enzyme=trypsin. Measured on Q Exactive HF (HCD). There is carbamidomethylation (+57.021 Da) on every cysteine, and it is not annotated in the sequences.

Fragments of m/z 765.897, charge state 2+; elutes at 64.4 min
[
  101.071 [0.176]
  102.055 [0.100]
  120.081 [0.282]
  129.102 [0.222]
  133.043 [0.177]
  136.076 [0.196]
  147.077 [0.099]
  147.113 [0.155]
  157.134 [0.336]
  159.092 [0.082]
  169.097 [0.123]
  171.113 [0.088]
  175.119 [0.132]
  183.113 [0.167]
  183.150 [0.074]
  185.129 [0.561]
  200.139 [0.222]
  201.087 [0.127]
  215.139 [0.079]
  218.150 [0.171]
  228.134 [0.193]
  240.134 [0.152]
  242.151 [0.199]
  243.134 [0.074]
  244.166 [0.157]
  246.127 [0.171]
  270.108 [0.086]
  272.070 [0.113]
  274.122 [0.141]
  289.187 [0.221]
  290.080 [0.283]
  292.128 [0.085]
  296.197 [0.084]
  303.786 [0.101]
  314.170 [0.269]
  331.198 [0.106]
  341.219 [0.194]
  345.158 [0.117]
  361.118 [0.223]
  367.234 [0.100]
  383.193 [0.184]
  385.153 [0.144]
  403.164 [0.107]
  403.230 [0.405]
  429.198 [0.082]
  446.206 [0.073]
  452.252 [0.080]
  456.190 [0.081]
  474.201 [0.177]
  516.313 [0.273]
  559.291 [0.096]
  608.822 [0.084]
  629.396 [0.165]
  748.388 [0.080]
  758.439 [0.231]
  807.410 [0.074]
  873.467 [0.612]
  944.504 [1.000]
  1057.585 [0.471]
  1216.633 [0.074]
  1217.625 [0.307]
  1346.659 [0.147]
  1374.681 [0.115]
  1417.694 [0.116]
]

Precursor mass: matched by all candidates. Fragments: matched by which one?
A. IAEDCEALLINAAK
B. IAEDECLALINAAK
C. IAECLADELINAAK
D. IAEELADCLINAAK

(C)
Matched ions (b and y): 12 for A, 12 for B, 16 for C and 11 for D.

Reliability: confident, 99%
What each peak is: y(9) 944.504, y(8) 873.467, b(2) 185.129, y(10) 1057.585, y(4) 403.230, a(2) 157.134, y(11) 1217.625, internal EC 290.080, y(5) 516.313, b(3) 314.170, y(7) 758.439, internal AEC 361.118, y(1)-H2O 129.102, y(2)-H2O 200.139, y(3) 289.187, internal LIN 341.219, internal IN 228.134, C(cam) immonium 133.043, b(4) 474.201, y(2) 218.150, internal CL-CO 246.127, y(6) 629.396, y(1) 147.113, y(12) 1346.659, internal ECL-H2O 385.153, internal CL 274.122, internal AE 201.087, internal CLA 345.158, y(13) 1417.694, internal EC-H2O 272.070, internal ECL 403.164, E immonium 102.055, internal LADE 429.198, b(4)-H2O 456.190, internal EL-CO 215.139, internal EL 243.134, a(4) 446.206